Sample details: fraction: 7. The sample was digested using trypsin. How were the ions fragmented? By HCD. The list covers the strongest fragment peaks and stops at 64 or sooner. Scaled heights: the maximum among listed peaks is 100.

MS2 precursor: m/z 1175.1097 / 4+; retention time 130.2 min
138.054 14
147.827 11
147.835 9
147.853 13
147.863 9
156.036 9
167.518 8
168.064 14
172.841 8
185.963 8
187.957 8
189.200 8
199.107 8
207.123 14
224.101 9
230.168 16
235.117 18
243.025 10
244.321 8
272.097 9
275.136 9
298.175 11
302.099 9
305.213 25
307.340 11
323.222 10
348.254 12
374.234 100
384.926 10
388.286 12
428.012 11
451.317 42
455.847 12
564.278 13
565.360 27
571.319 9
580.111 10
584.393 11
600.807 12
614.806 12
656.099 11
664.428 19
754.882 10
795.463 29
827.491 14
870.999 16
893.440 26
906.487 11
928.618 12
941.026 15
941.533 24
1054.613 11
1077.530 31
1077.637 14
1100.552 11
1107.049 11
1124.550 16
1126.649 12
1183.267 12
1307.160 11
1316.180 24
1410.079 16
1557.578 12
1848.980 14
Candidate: (tmtpro)-S(ph)PPVQPHTPVTISLGTAPSLQNNQPVEFNHAINYVNK(tmtpro)
Reliability: 0.90
Other contenders: none
Calculated mass: 4696.4300 Da
Mass error: -4.3 ppm
Bond coverage: 10 of 36
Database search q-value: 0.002
Explained peaks: y1 +K(tmtpro) = 451.317, y2 +N = 565.360, y3 +V = 664.428, y4 +Y = 827.491, y5 +N = 941.533, y6 +I = 1054.613, y13 = 1848.980, b5 = 893.440, b7 2+ +PH = 564.278, b8 2+ +T = 614.806, y20-NH3 2+ = 1307.160, b5-H3PO4 = 795.463, b14-H3PO4 2+ = 870.999, int. TPV = 298.175, cleaved tag = 305.213